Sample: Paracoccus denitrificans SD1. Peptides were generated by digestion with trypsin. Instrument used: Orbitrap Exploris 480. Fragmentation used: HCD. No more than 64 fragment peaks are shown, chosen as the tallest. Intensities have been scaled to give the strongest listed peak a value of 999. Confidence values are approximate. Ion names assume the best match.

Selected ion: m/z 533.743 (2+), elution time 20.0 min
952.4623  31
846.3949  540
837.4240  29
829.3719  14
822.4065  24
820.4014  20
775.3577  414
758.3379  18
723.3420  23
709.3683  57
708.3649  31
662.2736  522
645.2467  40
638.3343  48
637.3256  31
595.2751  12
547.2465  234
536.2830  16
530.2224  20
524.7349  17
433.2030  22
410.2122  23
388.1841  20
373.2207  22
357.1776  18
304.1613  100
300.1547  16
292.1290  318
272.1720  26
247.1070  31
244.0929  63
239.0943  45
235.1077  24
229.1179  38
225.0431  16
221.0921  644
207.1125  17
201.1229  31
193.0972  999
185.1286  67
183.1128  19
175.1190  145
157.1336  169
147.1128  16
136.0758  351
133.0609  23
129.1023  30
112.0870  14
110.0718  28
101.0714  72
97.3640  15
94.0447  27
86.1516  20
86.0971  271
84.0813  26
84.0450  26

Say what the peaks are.
175.1190 [y1 +R], 304.1613 [y2 +E], 433.2030 [y3 +E], 547.2465 [y4 +N], 662.2736 [y5 +D], 775.3577 [y6 +L], 388.1841 [y6^2+], 846.3949 [y7 +A], 221.0921 [b2 +GY], 292.1290 [b3 +A], 530.2224 [y4-NH3], 645.2467 [y5-NH3], 758.3379 [y6-NH3], 829.3719 [y7-NH3], 193.0972 [a2], 524.7349 [precursor-H2O^2+], 157.1336 [internal-AL-CO], 185.1286 [internal-AL], 207.1125 [internal-YA-CO], 235.1077 [internal-YA], 244.0929 [internal-NE], 300.1547 [internal-ALD], 84.0450 [immonium E-H2O], 86.0971 [immonium L/I], 112.0870 [immonium R-NH3], 136.0758 [immonium Y]

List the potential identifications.
GYALDNEER
Confidence: 99%
Likely also present: LDQATYTPR/2 at m/z 532.77, with 229.1179 [b2], 272.1720 [y2], 357.1776 [b3], 373.2207 [y3], 536.2830 [y4], 637.3256 [y5], 708.3649 [y6]